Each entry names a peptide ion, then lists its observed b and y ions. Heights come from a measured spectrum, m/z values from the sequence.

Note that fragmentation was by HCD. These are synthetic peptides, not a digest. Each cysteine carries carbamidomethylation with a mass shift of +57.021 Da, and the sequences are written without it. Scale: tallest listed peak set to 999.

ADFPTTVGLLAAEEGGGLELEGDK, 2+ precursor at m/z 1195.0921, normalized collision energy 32
147.113	86	y1+
262.140	40	y2+
319.161	359	y3+
334.140	117	b3+
431.193	66	b4+
448.204	307	y4+
532.240	32	b5+
561.288	383	y5+
633.288	68	b6+
690.330	321	y6+
732.356	239	b7+
789.378	99	b8+
803.415	112	y7+
860.436	185	y8+
902.462	149	b9+
917.457	325	y9+
974.479	690	y10+
1015.546	77	b10+
1028.526	59	y21++
1102.060	34	y22++
1103.521	426	y11+
1232.564	457	y12+
1303.601	822	y13+
1374.638	999	y14+
1487.722	659	y15+
1600.807	135	y16+
1657.828	945	y17+
1756.896	191	y18+
1857.944	65	y19+

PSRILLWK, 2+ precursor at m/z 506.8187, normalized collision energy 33
147.113	469	y1+
185.092	26	b2+
284.184	69	b5++
333.192	283	y2+
340.726	52	b6++
341.193	77	b3+
414.776	10	y6++
433.766	67	b7++
446.276	52	y3+
454.277	51	b4+
458.292	7	y7++
559.360	19	y4+
567.361	315	b5+
672.444	12	y5+
680.445	999	b6+
828.545	12	y6+
866.525	355	b7+
915.577	65	y7+

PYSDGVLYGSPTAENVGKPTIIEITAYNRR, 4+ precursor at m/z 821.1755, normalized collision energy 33
175.119	149	y1+
261.123	358	b2+
348.155	253	b3+
447.251	74	y7++
463.182	340	b4+
482.940	27	y12+++
511.773	32	y8++
520.204	127	b5+
568.315	58	y9++
608.326	21	y4+
615.683	44	y16+++
619.272	341	b6+
658.697	22	y17+++
675.380	35	y11++
679.363	17	y5+
682.376	85	y18+++
716.059	56	y19+++
723.907	864	y12++
732.356	246	b7+
748.410	523	y20+++
777.420	96	y21+++
780.411	40	y6+
787.954	84	y13++
796.427	150	y22+++
816.465	999	y14++
850.782	132	y23+++
865.999	234	y15++
888.477	80	y24+++
893.495	34	y7+
895.420	88	b8+
923.021	404	y16++
987.542	309	y17++
1007.859	22	y28+++
1023.061	230	y18++
1039.473	84	b10+
1073.584	121	y19++
1122.111	426	y20++
1135.622	24	y9+
1165.627	72	y21++
1194.138	324	y22++
1275.669	140	y23++
1332.211	68	y24++
1446.806	23	y12+

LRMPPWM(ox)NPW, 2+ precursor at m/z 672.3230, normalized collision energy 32
205.097	243	y1+
270.192	93	b2+
302.150	999	y2+
401.233	97	b3+
416.193	60	y3+
464.730	39	b7++
781.418	161	b6+
928.453	158	b7+
1042.496	401	b8+

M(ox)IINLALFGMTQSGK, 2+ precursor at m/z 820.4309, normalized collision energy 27
261.127	407	b2+
291.166	108	y3+
374.211	513	b3+
488.254	217	b4+
520.266	154	y10++
520.273	154	y5+
601.338	362	b5+
651.313	121	y6+
672.375	135	b6+
708.334	519	y7+
785.459	97	b7+
855.403	631	y8+
968.487	539	y9+
1039.524	999	y10+
1152.608	310	y11+
1266.651	919	y12+
1379.735	509	y13+

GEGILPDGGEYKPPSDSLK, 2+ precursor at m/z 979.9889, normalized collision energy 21
147.113	35	y1+
187.071	14	b2+
244.093	68	b3+
260.197	24	y2+
347.229	193	y3+
357.177	329	b4+
462.256	19	y4+
470.261	474	b5+
567.314	19	b6+
639.322	43	y12++
646.341	44	y6+
682.341	185	b7+
739.362	30	b8+
743.393	843	y7+
745.362	999	y14++
801.904	389	y15++
850.394	18	b17++
858.446	37	y16++
871.488	57	y8+
886.957	274	y17++
906.936	88	b18++
925.426	81	b10+
951.478	42	y18++
1034.552	92	y9+
1088.490	67	b11+
1216.584	286	b12+
1220.616	28	y11+
1277.637	194	y12+
1313.637	18	b13+
1489.717	608	y14+
1602.801	39	y15+
1612.749	76	b16+

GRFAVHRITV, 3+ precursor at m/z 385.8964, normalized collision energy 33
110.071	391	H immonium
118.086	118	y1+
214.130	220	b2+
216.621	10	b4++
219.134	97	y2+
313.193	222	y5++
334.685	74	b6++
361.198	351	b3+
362.727	15	y6++
398.245	8	y7++
412.736	539	b7++
432.235	999	b4+
469.278	46	b8++
471.780	8	y8++
488.319	333	y4+
519.801	46	b9++
531.304	371	b5+
625.378	557	y5+
668.363	70	b6+
724.446	58	y6+
795.484	14	y7+

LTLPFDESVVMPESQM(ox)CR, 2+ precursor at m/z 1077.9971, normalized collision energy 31
175.119	29	y1+
215.139	60	b2+
335.150	22	y2+
482.185	23	y3+
697.276	99	y5+
816.414	22	b7+
914.389	59	y15++
923.371	999	y7+
1054.411	645	y8+
1153.480	419	y9+
1252.548	123	y10+
1339.580	136	y11+
1468.623	48	y12+
1583.650	29	y13+
1827.771	20	y15+

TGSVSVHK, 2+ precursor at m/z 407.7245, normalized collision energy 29
147.113	624	y1+
159.076	999	b2+
246.108	297	b3+
284.172	902	y2+
285.174	158	y5++
328.690	175	y6++
357.201	245	y7++
383.240	156	y3+
470.272	999	y4+
531.277	16	b6+
569.341	522	y5+
656.373	898	y6+
668.336	70	b7+
713.394	826	y7+

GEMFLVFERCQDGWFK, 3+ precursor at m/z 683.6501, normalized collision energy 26
147.113	75	y1+
187.071	256	b2+
294.181	88	y2+
318.112	174	b3+
465.180	91	b4+
537.282	89	y4+
548.753	81	y8++
578.264	80	b5+
613.275	150	y9++
677.333	55	b6+
686.809	592	y10++
736.343	855	y11++
792.885	999	y12++
866.419	886	y13++
931.939	708	y14++